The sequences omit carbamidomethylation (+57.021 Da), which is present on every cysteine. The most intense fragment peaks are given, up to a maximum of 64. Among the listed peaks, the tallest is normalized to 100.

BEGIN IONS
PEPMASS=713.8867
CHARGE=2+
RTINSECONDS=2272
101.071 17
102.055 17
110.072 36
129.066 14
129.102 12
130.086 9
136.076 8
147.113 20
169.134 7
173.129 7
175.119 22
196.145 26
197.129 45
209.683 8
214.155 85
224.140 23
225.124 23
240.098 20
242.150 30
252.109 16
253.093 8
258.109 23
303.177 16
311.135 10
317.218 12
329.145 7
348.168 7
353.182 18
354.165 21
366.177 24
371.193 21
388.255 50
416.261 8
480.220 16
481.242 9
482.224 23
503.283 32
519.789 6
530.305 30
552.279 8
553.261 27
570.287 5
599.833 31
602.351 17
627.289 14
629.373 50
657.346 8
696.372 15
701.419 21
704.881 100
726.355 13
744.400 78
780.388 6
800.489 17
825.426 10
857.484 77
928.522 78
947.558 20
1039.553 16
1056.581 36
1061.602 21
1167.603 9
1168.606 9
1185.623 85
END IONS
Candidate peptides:
1. QIEQALDVNIQR [0.99]
Modified residues: none
Chemical formula: C60H103N19O21
Monoisotopic mass: 1425.7576 Da
Protein match: PhoH-like protein (phoH, Q0KE94)
Organism: Cupriavidus necator
Measured neutral mass: 1425.759 Da
Order taken from the database: Q1-I2
Matched peaks: [(704.881, "parent-H2O^2"), (1185.623, "y10"), (214.155, "a2"), (744.400, "y6"), (928.522, "y8"), (857.484, "y7"), (629.373, "y5"), (1056.581, "y9"), (242.150, "b2"), (530.305, "y4"), (553.261, "b5-NH3"), (258.109, "internal-EQ"), (225.124, "b2-NH3"), (224.140, "b2-H2O"), (482.224, "b4-NH3"), (175.119, "y1"), (354.165, "b3-NH3"), (371.193, "b3"), (240.098, "internal-EQ-H2O"), (353.182, "b3-H2O"), (102.055, "Imm-E"), (101.071, "a1"), (303.177, "y2"), (1039.553, "y9-NH3"), (311.135, "internal-EQA-H2O"), (481.242, "b4-H2O"), (1168.606, "y10-NH3"), (1167.603, "y10-H2O"), (552.279, "b5-H2O"), (416.261, "y3"), (329.145, "internal-EQA"), (519.789, "y9-H2O^2"), (780.388, "b7-H2O"), (570.287, "b5")]

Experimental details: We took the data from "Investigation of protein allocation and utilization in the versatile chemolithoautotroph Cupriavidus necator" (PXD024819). This sample is of Cupriavidus necator H16 origin. Protease for the digest: trypsin. For these measurements the instrument was Q Exactive HF and fragmentation was done by HCD.